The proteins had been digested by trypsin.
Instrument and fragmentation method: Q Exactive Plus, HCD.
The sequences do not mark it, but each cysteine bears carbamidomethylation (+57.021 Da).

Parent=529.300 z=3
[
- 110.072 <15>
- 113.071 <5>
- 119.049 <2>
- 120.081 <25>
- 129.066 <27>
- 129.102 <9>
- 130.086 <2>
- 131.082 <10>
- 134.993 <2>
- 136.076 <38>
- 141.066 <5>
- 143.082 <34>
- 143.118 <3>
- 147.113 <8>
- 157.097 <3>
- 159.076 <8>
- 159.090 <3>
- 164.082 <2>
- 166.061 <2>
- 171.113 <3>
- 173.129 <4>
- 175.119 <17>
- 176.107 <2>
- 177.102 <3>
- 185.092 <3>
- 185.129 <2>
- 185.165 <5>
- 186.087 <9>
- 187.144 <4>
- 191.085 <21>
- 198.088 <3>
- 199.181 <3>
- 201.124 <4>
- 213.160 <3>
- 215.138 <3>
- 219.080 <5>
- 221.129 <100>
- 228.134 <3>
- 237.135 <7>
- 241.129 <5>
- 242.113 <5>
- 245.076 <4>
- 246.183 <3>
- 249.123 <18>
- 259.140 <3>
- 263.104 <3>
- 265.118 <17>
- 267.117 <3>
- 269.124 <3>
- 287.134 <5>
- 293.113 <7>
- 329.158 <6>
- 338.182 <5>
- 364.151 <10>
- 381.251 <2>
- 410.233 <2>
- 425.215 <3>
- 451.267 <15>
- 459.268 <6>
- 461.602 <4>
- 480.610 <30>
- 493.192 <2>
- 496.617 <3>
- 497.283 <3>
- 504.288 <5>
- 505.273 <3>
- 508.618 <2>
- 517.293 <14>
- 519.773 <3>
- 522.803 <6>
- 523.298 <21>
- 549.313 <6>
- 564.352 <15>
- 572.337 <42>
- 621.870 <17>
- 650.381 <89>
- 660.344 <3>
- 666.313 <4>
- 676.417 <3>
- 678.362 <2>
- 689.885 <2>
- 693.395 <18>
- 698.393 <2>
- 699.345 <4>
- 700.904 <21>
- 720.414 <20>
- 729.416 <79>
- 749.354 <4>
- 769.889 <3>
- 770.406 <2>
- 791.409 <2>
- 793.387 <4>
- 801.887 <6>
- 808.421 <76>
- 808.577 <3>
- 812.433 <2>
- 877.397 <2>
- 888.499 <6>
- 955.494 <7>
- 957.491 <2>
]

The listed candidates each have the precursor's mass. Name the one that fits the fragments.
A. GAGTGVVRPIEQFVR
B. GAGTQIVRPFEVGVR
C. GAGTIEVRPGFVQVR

The answer is A, GAGTGVVRPIEQFVR.

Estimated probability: 99%
Assigned peaks: 120.081: imm. F; 129.066: b2; 175.119: y1; 186.087: b3; 259.140: a4; 269.124: b4-H2O; 287.134: b4; 425.215: b6-H2O; 522.803: y8++; 523.298: precursor-H2O+++; 549.313: y4; 572.337: y9++; 621.870: y10++; 650.381: y11++; 660.344: y5-H2O; 678.362: y5; 698.393: b8; 700.904: y12++; 720.414: y13-H2O++; 729.416: y13++; 888.499: y7
Probably co-isolated: TFDEIIYR (2+, m/z 528.77): 249.123: b2; 338.182: y2; 364.151: b3; 451.267: y3; 493.192: b4; 564.352: y4; 693.395: y5; 808.421: y6; 955.494: y7